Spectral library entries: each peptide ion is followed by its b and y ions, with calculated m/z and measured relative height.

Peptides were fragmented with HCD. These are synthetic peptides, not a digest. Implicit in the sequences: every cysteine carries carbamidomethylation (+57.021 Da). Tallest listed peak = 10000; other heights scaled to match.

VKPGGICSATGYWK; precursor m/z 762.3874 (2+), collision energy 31
(147.11,480) = y1+
(228.17,741) = b2+
(325.22,42) = b3+
(333.19,811) = y2+
(486.72,62) = y8++
(496.26,148) = y3+
(543.26,19) = y9++
(553.28,356) = y4+
(600.28,34) = y11++
(648.81,10000) = y12++
(654.32,411) = y5+
(689.33,28) = b13++
(712.85,1102) = y13++
(725.36,247) = y6+
(812.39,629) = y7+
(870.45,26) = b9+
(971.50,23) = b10+
(972.42,1351) = y8+
(1028.52,67) = b11+
(1085.51,172) = y9+
(1142.53,484) = y10+
(1191.58,188) = b12+
(1199.55,932) = y11+
(1296.60,3511) = y12+
(1377.66,69) = b13+

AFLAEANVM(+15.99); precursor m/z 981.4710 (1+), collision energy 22
(166.05,593) = y1+
(219.11,153) = b2+
(265.12,972) = y2+
(332.20,725) = b3+
(379.16,2556) = y3+
(403.23,840) = b4+
(450.20,3767) = y4+
(532.28,1936) = b5+
(579.24,1847) = y5+
(603.31,3728) = b6+
(650.28,1565) = y6+
(717.36,3906) = b7+
(763.37,1052) = y7+
(816.43,10000) = b8+
(910.43,47) = y8+

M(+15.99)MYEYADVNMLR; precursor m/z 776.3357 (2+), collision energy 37
(175.12,10000) = y1+
(279.08,4932) = b2+
(288.20,7134) = y2+
(632.35,8164) = y5+
(747.38,1317) = y6+
(818.42,2255) = y7+
(981.48,7773) = y8+
(1110.52,4004) = y9+
(1273.59,6421) = y10+

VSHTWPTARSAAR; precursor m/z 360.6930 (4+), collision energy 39
(175.12,10000) = y1+
(187.11,226) = b2+
(246.16,657) = y2+
(280.67,259) = y5++
(306.15,957) = b5++
(316.19,1733) = y6++
(317.19,864) = y3+
(324.17,966) = b3+
(366.71,3962) = y7++
(404.23,3586) = y4+
(415.24,8506) = y8++
(418.55,112) = y11+++
(425.21,543) = b4+
(508.28,2235) = y9++
(558.80,2446) = y10++
(560.33,125) = y5+
(631.36,124) = y6+
(829.46,500) = y8+

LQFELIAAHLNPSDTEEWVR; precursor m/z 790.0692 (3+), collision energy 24
(175.12,540) = y1+
(242.15,5718) = b2+
(389.22,688) = b3+
(512.28,216) = b9++
(518.26,445) = b4+
(559.76,721) = y9++
(625.85,255) = b11++
(631.34,417) = b5+
(741.85,435) = y12++
(775.40,453) = b14++
(777.37,637) = y13++
(812.89,1357) = y14++
(819.40,482) = y6+
(869.43,2084) = y15++
(925.97,1847) = y16++
(990.49,2107) = y17++
(1064.03,10000) = y18++
(1118.51,1118) = y9+
(1232.55,643) = y10+

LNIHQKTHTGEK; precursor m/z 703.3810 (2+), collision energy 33
(147.11,4441) = y1+
(228.13,260) = b2+
(486.77,1339) = b8++
(565.81,411) = b10++
(972.54,10000) = b8+
(1130.61,3696) = b10+
(1259.65,1737) = b11+

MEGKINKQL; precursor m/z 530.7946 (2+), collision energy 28
(132.10,616) = y1+
(260.16,2629) = y2+
(261.09,7349) = b2+
(318.11,966) = b3+
(388.26,1089) = y3+
(400.75,5181) = y7++
(446.21,1302) = b4+
(465.25,8652) = b8++
(502.30,2074) = y4+
(559.29,2294) = b5+
(615.38,2542) = y5+
(673.33,1891) = b6+
(743.48,600) = y6+
(800.50,10000) = y7+
(801.43,5674) = b7+
(929.54,4048) = y8+

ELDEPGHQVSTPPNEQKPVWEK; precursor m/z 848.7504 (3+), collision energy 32
(147.11,1572) = y1+
(243.13,664) = b2+
(276.16,941) = y2+
(358.16,833) = b3+
(462.23,1884) = y3+
(487.20,505) = b4+
(503.24,389) = b9++
(561.30,323) = y4+
(627.83,1804) = y10++
(658.36,5010) = y5+
(676.35,10000) = y11++
(726.88,579) = y12++
(751.35,356) = b14++
(778.34,922) = b7+
(786.45,1078) = y6+
(906.40,1179) = b8+
(914.51,576) = y7+
(1005.46,1367) = b9+
(1029.52,1197) = y18++
(1043.55,520) = y8+
(1092.50,704) = b10+
(1151.56,329) = y20++
(1193.54,2003) = b11+
(1254.65,2988) = y10+
(1351.70,2739) = y11+

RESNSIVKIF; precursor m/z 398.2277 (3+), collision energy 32
(166.09,5264) = y1+
(279.17,2097) = y2+
(286.15,1656) = b2+
(373.18,2310) = b3+
(407.27,2456) = y3+
(487.23,7563) = b4+
(506.33,3445) = y4+
(574.26,10000) = b5+